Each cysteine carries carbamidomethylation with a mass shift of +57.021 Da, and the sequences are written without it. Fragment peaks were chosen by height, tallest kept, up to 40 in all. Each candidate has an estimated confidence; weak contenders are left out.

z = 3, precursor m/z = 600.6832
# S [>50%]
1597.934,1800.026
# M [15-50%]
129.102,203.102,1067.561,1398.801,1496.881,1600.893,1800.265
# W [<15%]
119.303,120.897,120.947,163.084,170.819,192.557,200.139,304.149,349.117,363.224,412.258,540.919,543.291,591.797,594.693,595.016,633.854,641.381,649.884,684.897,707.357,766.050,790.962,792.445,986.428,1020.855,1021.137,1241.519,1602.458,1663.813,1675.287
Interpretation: KAPAKKKGAAAATSSKTPS
Certainty: 90%
Competing matches: none close
Elemental formula: C77H138N24O25
Calculated mass: 1799.0265 Da
Explained intensity: 58%
Backbone bonds with an ion: 6 of 18
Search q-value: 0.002
Protein match: Leydig cell tumor 10 kDa protein homolog (C19orf53, Q9UNZ5)
Residues: 81-99
Observed mass: 1799.028 Da
Order not shown by the fragments: K1-A2, P3-A12, T13-S14, P18-S19
Fragment assignments: 200.139 b2 | 203.102 y2 | 304.149 y3 | 641.381 b14++ | 684.897 b15++ | 707.357 y7 | 790.962 b17-NH3++ | 792.445 y17-NH3++ | 1496.881 b16 | 1597.934 b17 | 1600.893 y17 | 1800.026 prec

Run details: The spectra come from peptides that were not subjected to protease digestion. Instrument: Orbitrap Fusion Lumos.